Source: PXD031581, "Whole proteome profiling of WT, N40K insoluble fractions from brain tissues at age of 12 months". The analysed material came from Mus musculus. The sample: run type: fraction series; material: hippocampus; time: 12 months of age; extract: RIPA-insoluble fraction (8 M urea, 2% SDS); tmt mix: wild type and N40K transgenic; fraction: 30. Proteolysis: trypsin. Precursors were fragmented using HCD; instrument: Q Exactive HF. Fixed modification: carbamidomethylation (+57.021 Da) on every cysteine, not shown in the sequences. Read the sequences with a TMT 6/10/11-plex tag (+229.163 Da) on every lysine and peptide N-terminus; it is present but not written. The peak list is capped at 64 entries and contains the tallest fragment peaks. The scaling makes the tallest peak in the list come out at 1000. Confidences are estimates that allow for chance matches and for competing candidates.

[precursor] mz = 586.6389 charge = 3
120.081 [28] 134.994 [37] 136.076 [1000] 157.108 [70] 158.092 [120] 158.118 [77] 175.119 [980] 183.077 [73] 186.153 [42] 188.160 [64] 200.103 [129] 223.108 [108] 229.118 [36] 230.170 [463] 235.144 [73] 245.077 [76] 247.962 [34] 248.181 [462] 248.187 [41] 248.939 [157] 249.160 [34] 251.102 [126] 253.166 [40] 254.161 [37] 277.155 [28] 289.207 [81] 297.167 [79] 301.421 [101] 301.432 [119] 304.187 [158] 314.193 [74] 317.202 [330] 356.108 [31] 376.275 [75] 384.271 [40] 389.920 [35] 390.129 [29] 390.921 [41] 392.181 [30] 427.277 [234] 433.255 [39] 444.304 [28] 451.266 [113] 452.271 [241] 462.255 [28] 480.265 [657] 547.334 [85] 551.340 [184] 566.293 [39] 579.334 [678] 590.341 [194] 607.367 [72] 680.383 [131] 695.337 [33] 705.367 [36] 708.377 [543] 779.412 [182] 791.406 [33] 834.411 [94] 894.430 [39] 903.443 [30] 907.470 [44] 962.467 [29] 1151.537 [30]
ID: SYVEAQEDYLRR, probability 0.99
Molecular formula: C74[13C]4H121N20[15N]O25
Calculated mass: 1756.8947 Da
Error: +0.1 ppm
Bond coverage: 9 of 11
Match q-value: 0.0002
From protein: Nuclear receptor corepressor 2 (Ncor2, Q9WU42)
Protein positions: 1329-1340
Taxon: Mus musculus
Order taken from the database: E7-D8, L10-R11
Labelled peaks: y1 175.12 | y3 444.30 | y4 607.37 | y4^2+ 304.19 | b1 317.20 | b2 480.27 | b3 579.33 | b4 708.38 | b5 779.41 | b6 907.47 | b8 1151.54 | y1-H2O 157.11 | y1-NH3 158.09 | y2-NH3 314.19 | y3-NH3 427.28 | y4-NH3 590.34 | y5-NH3 705.37 | y6-NH3 834.41 | y7-NH3 962.47 | b2-H2O 462.26 | a1 289.21 | a2 452.27 | a3 551.34 | a4 680.38 | internal AQ 200.10 | internal VE 229.12 | internal ED 245.08 | internal YL-CO 249.16 | internal YL 277.16 | internal YVE 392.18 | internal YLR 433.26 | immonium Y 136.08 | whole tag 230.17